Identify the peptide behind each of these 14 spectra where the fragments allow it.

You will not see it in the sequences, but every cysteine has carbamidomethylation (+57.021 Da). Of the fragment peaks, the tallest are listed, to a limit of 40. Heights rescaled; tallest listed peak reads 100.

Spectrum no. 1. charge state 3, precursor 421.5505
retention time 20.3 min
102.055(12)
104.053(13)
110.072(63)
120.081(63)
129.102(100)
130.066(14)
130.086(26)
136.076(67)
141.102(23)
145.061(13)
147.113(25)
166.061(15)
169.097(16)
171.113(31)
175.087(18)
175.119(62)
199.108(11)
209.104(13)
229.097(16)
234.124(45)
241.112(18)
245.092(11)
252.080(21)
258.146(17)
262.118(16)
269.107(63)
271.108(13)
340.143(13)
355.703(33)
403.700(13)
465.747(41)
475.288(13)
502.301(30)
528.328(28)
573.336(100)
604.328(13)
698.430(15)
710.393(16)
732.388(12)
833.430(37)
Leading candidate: NFAPTQEAKEK
ID confidence: 99%
Peak identities: 147.113 is y1; 475.288 is y4; 604.328 is y5; 732.388 is y6; 833.430 is y7; 465.747 is y8++; 262.118 is b2; 129.102 is y1-H2O; 130.086 is y1-NH3; 258.146 is y2-H2O; 130.066 is y2-NH3++; 245.092 is b2-NH3; 234.124 is a2; 102.055 is Imm-E; 120.081 is Imm-F

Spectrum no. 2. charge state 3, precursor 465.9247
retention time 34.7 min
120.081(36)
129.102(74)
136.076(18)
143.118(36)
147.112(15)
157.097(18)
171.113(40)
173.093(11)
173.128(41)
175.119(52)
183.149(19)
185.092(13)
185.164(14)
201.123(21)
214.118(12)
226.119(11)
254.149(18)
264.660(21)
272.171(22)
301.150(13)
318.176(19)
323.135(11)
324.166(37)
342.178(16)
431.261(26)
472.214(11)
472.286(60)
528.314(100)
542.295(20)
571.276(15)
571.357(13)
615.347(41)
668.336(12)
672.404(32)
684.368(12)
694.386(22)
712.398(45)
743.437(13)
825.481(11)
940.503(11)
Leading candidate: VNNKDLPSPIE(+14.02)R
ID confidence: 90%
Peak identities: 175.119 is y1; 318.176 is y2; 431.261 is y3; 528.314 is y4; 264.660 is y4++; 615.347 is y5; 712.398 is y6; 825.481 is y7; 940.503 is y8; 214.118 is b2; 571.276 is b5; 684.368 is b6; 301.150 is y2-NH3; 694.386 is y6-H2O; 472.214 is NNKD internal

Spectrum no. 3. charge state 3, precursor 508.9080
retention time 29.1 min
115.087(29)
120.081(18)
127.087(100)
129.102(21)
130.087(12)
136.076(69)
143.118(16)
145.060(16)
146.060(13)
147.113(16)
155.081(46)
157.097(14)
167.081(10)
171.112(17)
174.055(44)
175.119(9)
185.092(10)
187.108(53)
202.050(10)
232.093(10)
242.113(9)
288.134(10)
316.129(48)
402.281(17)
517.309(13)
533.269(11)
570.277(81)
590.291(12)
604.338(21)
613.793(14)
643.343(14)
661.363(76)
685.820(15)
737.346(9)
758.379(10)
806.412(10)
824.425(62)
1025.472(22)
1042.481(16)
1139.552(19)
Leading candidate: GPSGSPW(+31.99)YGSDRVK
ID confidence: 90%
Peak identities: 147.113 is y1; 402.281 is y3; 517.309 is y4; 604.338 is y5; 661.363 is y6; 824.425 is y7; 1139.552 is y9; 570.277 is y9++; 613.793 is y10++; 685.820 is y12++; 155.081 is b2; 242.113 is b3; 129.102 is y1-H2O; 130.087 is y1-NH3; 806.412 is y7-H2O; 1025.472 is y8-NH3; 127.087 is a2; 145.060 is SG internal; 157.097 is PS-CO internal; 167.081 is PS-H2O internal; 185.092 is PS internal; 232.093 is SGS internal; 288.134 is PW(+31.99)-CO internal; 316.129 is PW(+31.99) internal; 136.076 is Imm-Y

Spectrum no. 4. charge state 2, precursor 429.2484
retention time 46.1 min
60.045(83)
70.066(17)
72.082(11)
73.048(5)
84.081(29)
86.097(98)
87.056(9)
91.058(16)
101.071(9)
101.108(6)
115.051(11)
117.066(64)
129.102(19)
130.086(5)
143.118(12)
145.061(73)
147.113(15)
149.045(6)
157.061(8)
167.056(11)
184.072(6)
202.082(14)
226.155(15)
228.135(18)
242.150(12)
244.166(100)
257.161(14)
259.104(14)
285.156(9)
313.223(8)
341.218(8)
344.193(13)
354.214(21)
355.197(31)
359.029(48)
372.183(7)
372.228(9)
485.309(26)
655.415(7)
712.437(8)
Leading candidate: SGGNPLALK selected as M+1
ID confidence: 40%
Peak identities: 147.113 is y1; 655.415 is y6; 712.437 is y7; 145.061 is b2; 202.082 is b3; 129.102 is y1-H2O; 130.086 is y1-NH3; 313.223 is y3-H2O; 184.072 is b3-H2O; 60.045 is a1; 117.066 is a2; 115.051 is GG internal; 70.066 is Imm-P; 84.081 is Imm-K-NH3; 86.097 is Imm-L/I; 87.056 is Imm-N; 101.108 is Imm-K

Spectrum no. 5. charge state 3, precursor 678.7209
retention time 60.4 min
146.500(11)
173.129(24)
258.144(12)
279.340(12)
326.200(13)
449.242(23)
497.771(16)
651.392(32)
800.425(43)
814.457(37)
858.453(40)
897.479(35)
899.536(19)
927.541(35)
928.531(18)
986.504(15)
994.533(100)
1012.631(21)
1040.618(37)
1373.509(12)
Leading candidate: VRAPQVYILPPPAEQLSR
ID confidence: 90%
Peak identities: 800.425 is y7; 897.479 is y8; 449.242 is y8++; 994.533 is y9; 497.771 is y9++; 651.392 is b6; 326.200 is b6++; 814.457 is b7; 927.541 is b8; 1040.618 is b9; 1012.631 is a9

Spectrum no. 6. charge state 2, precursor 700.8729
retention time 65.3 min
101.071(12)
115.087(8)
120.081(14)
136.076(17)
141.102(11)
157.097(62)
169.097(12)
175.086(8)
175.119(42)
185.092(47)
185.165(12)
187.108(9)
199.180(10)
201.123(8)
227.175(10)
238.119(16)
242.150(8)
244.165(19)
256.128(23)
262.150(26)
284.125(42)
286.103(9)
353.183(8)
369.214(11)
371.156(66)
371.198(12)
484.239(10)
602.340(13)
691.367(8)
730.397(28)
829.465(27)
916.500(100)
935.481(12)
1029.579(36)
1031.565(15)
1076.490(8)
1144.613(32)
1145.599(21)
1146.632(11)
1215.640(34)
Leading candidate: SPALKSAVENMPR selected as M+1
ID confidence: 45%
Other candidates: APSPPPGTRHIDR (confidence 20%)
The fragments do not clearly separate these candidates.
Peak identities, taking the likeliest candidate: 175.119 is y1; 1144.613 is y10; 1215.640 is y11; 185.092 is b2; 256.128 is b3; 369.214 is b4; 238.119 is b3-H2O; 157.097 is a2; 691.367 is parent-H2O++

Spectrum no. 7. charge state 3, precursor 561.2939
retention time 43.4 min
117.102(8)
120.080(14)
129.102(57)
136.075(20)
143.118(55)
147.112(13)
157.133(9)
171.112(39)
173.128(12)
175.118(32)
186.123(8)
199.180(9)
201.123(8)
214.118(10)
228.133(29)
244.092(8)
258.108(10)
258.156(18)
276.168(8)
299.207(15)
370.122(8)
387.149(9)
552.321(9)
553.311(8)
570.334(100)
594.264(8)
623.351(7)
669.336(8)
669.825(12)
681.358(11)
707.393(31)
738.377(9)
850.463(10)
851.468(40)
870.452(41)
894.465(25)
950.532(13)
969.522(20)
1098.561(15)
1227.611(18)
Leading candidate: IGGVQEEVYHPNALR
ID confidence: 99%
Peak identities: 175.118 is y1; 570.334 is y5; 707.393 is y6; 870.452 is y7; 969.522 is y8; 1098.561 is y9; 1227.611 is y10; 171.112 is b2; 228.133 is b3; 553.311 is y5-NH3; 669.336 is y11-H2O++; 669.825 is y11-NH3++; 143.118 is a2; 214.118 is GGV internal; 258.108 is QE internal; 387.149 is QEE internal; 136.075 is Imm-Y

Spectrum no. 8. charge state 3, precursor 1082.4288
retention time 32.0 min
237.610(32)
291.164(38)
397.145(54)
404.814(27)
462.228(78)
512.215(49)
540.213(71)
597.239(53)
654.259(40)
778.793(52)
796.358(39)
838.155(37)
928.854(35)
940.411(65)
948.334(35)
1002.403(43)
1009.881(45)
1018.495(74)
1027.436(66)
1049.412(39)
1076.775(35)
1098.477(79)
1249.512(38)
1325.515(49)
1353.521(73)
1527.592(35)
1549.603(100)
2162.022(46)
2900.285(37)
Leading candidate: GGSGGSHGGGSGFGGESGGSYGGGEEASGSGGGYGGGSGK, carrying a sodium ion in place of a proton (+21.982 Da) at an undetermined site
ID confidence: 40%
Peak identities: 291.164 is y3; 462.228 is y6; 796.358 is y10; 940.411 is y12; 1027.436 is y13; 1098.477 is y14; 1249.512 is y15; 1549.603 is y19; 928.854 is y22++; 1353.521 is y33++; 540.213 is b7; 597.239 is b8; 654.259 is b9; 1002.403 is b13

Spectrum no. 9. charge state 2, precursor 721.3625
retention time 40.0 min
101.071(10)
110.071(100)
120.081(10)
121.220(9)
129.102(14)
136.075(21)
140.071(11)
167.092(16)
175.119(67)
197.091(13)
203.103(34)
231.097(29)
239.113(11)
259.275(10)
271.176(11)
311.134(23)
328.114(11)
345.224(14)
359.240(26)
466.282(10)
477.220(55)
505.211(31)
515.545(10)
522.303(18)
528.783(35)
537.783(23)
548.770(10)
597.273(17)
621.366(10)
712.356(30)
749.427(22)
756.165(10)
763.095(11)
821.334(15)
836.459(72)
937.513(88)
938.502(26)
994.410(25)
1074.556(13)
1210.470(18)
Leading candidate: VN(-17.03)GGGHTSQVYAIR
ID confidence: 70%
Peak identities: 175.119 is y1; 359.240 is y3; 522.303 is y4; 621.366 is y5; 749.427 is y6; 836.459 is y7; 937.513 is y8; 1074.556 is y9; 537.783 is y9++; 197.091 is b2; 311.134 is b4; 505.211 is b6; 271.176 is y2-NH3; 528.783 is y9-H2O++; 477.220 is a6; 712.356 is parent-H2O++; 239.113 is HT internal; 101.071 is Imm-Q; 110.071 is Imm-H; 136.075 is Imm-Y

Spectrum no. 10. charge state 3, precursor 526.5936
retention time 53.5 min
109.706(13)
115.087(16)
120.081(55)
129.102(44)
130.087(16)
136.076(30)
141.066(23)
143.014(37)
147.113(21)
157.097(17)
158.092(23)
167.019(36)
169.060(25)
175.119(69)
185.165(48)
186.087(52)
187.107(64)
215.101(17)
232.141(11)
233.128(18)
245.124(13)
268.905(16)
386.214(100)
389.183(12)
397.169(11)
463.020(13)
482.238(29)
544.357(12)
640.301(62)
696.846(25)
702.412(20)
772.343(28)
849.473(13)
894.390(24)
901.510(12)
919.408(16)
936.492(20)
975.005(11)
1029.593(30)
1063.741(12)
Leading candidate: no reliable match

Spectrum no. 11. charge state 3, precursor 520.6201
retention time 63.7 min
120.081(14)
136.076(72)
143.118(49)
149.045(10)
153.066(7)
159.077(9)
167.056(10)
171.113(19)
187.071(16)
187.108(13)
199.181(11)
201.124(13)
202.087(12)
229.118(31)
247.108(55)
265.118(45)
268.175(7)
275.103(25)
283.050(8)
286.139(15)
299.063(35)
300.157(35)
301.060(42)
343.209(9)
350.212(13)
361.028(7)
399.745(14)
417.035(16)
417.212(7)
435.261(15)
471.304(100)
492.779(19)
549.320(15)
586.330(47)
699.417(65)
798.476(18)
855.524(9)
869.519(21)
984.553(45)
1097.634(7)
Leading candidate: no reliable match

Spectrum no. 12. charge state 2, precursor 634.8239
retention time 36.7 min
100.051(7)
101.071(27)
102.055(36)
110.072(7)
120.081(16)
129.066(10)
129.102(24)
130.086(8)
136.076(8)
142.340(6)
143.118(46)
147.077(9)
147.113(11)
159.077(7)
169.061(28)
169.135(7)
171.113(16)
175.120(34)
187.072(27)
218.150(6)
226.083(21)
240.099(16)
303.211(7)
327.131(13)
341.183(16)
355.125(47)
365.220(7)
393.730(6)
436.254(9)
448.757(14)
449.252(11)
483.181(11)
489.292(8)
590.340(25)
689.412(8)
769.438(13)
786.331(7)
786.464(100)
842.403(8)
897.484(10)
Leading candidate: AN(-17.03)GEQPVTWKR
ID confidence: 70%
Peak identities: 175.120 is y1; 303.211 is y2; 489.292 is y3; 590.340 is y4; 689.412 is y5; 786.464 is y6; 393.730 is y6++; 169.061 is b2; 226.083 is b3; 355.125 is b4; 483.181 is b5; 769.438 is y6-NH3; 897.484 is y7-NH3; 448.757 is y7-H2O++; 449.252 is y7-NH3++; 327.131 is a4; 159.077 is GE-CO internal; 187.072 is GE internal; 101.071 is Imm-Q; 102.055 is Imm-E

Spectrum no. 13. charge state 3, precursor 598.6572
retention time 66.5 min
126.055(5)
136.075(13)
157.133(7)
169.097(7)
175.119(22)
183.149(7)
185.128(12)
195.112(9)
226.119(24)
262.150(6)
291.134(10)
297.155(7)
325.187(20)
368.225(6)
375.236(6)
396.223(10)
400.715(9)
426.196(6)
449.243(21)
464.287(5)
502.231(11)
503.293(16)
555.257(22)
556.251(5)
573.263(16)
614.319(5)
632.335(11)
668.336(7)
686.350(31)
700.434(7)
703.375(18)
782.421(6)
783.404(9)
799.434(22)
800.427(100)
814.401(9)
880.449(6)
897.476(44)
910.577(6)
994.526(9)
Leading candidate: MRSIVKPMFAENLTR selected as M+1
ID confidence: 85%
Peak identities: 175.119 is y1; 503.293 is y4; 632.335 is y5; 703.375 is y6; 614.319 is y5-H2O; 686.350 is y6-NH3

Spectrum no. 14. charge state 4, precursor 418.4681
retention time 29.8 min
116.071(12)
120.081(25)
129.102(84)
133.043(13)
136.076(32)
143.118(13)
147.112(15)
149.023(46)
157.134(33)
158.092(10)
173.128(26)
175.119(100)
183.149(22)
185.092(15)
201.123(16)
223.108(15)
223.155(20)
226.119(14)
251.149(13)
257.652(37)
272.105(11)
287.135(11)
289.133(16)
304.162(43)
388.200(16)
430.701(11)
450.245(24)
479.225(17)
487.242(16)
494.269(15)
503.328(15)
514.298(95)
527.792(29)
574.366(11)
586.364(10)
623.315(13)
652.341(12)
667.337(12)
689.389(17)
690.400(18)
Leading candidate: CKVNN(+0.98)KDLPSPIER
ID confidence: 55%
Other candidates: CKVN(+0.98)NKDLPSPIER (confidence 40%)
Same sequence; the site is what is uncertain.
Peak identities, taking the likeliest candidate: 175.119 is y1; 304.162 is y2; 514.298 is y4; 257.652 is y4++; 289.133 is b2; 388.200 is b3; 430.701 is b7++; 487.242 is b8++; 158.092 is y1-NH3; 287.135 is y2-NH3; 272.105 is b2-NH3; 133.043 is a1; 185.092 is PS internal

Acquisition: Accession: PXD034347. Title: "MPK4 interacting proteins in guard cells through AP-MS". The sample originates from Arabidopsis thaliana. 500 epidermal peels ground in buffer; anti-FLAG bead immunoprecipitation with 3xFLAG peptide elution; SDS-PAGE, in-gel trypsin digestion, ZipTip desalting; nanoLC C18 (180 min gradient) on Q Exactive Plus, DDA top10 HCD. Recorded for this sample: treatment: bait: anti-FLAG immunoprecipitation; extract: anti-FLAG immunoprecipitate. The proteins were cleaved with trypsin. MS2 fragmentation method: HCD.